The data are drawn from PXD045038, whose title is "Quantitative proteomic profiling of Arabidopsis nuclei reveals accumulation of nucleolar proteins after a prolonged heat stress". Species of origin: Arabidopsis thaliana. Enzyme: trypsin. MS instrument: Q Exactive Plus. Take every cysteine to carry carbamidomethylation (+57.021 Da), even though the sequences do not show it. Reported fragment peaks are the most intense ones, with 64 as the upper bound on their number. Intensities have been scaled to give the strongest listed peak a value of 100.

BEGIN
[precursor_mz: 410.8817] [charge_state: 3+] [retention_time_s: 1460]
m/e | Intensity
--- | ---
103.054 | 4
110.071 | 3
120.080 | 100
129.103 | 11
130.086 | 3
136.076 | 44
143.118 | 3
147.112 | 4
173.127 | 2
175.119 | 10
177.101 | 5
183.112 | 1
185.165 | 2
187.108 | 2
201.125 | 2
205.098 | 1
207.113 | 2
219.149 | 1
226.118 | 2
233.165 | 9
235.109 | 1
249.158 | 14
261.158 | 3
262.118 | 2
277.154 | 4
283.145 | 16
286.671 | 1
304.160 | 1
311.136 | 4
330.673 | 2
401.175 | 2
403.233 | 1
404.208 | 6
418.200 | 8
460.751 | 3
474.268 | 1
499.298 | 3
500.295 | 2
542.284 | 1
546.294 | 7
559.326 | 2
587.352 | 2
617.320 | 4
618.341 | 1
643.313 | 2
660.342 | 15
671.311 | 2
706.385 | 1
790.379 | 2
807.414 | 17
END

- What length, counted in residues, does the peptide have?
  It contains 9 residues.

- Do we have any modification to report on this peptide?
  The answer is no.

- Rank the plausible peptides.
  FYIFNKNER (prob. 99%)

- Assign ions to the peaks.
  {"y1": 175.12, "y2": 304.16, "y3": 418.20, "y4": 546.29, "y5": 660.34, "y5²⁺": 330.67, "y6": 807.41, "y6²⁺": 404.21, "y7²⁺": 460.75, "y8²⁺": 542.28, "b2": 311.14, "y3-NH3": 401.18, "y5-NH3": 643.31, "y6-NH3": 790.38, "a2": 283.15, "internal IF-CO": 233.17, "internal YI-CO": 249.16, "internal IF": 261.16, "internal FN": 262.12, "internal YI": 277.15, "F immonium": 120.08, "Y immonium": 136.08}

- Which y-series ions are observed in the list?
  y1, y2, y3, y4, y5, y6, y7 and y8.

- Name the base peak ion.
  m/z 120.080 = F immonium; the immonium ion of phenylalanine.